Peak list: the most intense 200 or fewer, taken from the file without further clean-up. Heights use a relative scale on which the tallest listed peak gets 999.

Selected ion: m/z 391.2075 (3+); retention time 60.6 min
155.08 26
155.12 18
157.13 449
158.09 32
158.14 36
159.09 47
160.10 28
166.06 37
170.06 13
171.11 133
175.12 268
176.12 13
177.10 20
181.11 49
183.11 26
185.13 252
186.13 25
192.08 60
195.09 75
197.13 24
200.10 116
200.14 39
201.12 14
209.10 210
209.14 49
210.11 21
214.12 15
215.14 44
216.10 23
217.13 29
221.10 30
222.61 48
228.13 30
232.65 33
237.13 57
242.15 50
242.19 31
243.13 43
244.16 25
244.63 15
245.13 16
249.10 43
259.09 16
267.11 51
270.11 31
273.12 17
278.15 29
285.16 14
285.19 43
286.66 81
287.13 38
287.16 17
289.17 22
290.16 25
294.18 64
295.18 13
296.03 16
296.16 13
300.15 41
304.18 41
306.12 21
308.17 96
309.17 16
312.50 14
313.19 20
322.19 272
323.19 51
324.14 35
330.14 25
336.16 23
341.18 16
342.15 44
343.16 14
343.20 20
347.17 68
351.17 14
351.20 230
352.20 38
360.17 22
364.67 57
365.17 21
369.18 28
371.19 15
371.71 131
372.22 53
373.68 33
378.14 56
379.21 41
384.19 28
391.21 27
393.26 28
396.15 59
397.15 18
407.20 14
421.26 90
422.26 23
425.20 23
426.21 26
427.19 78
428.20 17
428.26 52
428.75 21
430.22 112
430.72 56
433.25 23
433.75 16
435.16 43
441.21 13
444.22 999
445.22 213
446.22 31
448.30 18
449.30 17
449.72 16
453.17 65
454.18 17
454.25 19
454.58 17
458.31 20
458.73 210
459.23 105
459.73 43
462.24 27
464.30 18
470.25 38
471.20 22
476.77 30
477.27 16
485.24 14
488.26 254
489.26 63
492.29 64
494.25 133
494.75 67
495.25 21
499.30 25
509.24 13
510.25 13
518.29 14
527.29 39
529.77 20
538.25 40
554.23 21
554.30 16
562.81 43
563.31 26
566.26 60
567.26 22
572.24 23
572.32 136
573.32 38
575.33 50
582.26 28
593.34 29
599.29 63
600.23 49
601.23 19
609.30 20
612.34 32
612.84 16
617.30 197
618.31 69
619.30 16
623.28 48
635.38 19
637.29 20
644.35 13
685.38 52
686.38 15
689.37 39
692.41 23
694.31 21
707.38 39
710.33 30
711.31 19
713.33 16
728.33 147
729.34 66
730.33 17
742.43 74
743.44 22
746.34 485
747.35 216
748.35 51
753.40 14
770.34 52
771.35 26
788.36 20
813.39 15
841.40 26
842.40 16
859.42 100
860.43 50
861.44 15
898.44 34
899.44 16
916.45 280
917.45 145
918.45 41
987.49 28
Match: LAAGLEEHGFK, 99%
Modified residues: none
Formula: C53H82N14O16
Calculated mass: 1170.6033 Da
Mass error: -2.3 ppm
Explained intensity: 44%
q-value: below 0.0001
Protein: Glycine dehydrogenase (decarboxylating) (gcvP, Q5LLG8)
Taxon: Ruegeria pomeroyi
Marked peaks:
294.18 → y2
351.20 → y3
488.26 → y4
244.63 → y4^2
617.30 → y5
746.34 → y6
373.68 → y6^2
859.42 → y7
430.22 → y7^2
916.45 → y8
458.73 → y8^2
987.49 → y9
494.25 → y9^2
529.77 → y10^2
185.13 → b2
313.19 → b4
470.25 → y4-18
599.29 → y5-18
300.15 → y5-18^2
728.33 → y6-18
364.67 → y6-18^2
898.44 → y8-18
449.72 → y8-18^2
485.24 → y9-18^2
157.13 → a2
285.19 → a4
391.21 → p^3
200.10 → int. AAG
242.15 → int. AGL
342.15 → int. HGF
371.19 → int. AGLE
378.14 → int. EEH-18
396.15 → int. EEH
453.17 → int. EEHG
471.20 → int. EHGF
509.24 → int. LEEH
158.14 → a2 M+1
186.13 → b2 M+1
295.18 → y2 M+1
343.16 → int. HGF M+1
352.20 → y3 M+1
365.17 → y6-18^2 M+1
397.15 → int. EEH M+1
430.72 → y7^2 M+1
454.18 → int. EEHG M+1
459.23 → y8^2 M+1
459.73 → y8^2 M+2
489.26 → y4 M+1
494.75 → y9^2 M+1
495.25 → y9^2 M+2
618.31 → y5 M+1
729.34 → y6-18 M+1
747.35 → y6 M+1
748.35 → y6 M+2
860.43 → y7 M+1
861.44 → y7 M+2
899.44 → y8-18 M+1
917.45 → y8 M+1
918.45 → y8 M+2
Looks chimeric with: LAHVATNLGLKPGDR (4+), giving y1 175.12, b3 322.19, y3 347.17, b4 421.26, y4 444.22, b5 492.29, y5 572.32, b6 593.34, b7 707.38

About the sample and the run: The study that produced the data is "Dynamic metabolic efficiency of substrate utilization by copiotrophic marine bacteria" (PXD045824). Organisms in this study: Alteromonas macleodii and Ruegeria pomeroyi DSS-3. Cleaved with trypsin. The instrument was Orbitrap Fusion.